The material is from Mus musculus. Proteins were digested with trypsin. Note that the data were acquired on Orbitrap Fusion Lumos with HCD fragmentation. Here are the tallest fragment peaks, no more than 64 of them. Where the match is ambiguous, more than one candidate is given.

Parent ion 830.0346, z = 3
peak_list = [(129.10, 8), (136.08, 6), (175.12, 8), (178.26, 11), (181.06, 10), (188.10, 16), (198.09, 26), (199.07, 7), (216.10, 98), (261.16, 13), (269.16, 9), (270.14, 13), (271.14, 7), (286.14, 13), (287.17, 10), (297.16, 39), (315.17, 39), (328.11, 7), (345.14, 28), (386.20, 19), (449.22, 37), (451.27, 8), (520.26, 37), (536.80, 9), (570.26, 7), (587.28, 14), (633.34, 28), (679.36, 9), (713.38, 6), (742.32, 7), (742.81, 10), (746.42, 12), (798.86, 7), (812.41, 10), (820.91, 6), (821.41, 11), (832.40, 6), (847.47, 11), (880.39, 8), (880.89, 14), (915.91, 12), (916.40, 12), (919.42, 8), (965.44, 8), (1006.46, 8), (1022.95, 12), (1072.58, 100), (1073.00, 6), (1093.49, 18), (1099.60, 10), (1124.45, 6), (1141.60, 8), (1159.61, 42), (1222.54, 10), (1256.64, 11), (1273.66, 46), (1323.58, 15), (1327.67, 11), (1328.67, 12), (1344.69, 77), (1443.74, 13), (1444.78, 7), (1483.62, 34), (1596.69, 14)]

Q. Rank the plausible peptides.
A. SQEVDVAYIC(cam)TESSSHEDYIR
Reliability: 99%

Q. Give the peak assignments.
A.
ion	m/z
b2	216.10
y12	1483.62
b3	345.14
b2-18	198.09
y9	1093.49
a2	188.10
y11	1323.58
y14(2+) 13C	880.89
y13	1596.69
int DVA	286.14
y17(2+)	1022.95
y15(2+)	915.91
y10	1222.54
y12(2+) 13C	742.81
y7	919.42
y8	1006.46
y16(2+)	965.44
y1	175.12
y14(2+)	880.39
y3	451.27
y12(2+)	742.32
b2-17	199.07
y13(2+)	798.86
b3-17	328.11
y6	832.40
immonium Y	136.08
Another precursor seems to contribute: NTVANSPQTLLAGMNK, charge 2, m/z 829.93; its peaks: y2 261.16, b3 315.17, b4 386.20, y4 449.22, y5 520.26, b6 587.28, y6 633.34, y7 746.42, y8 847.47, y10 1072.58, y11 1159.61, y12 1273.66, y13 1344.69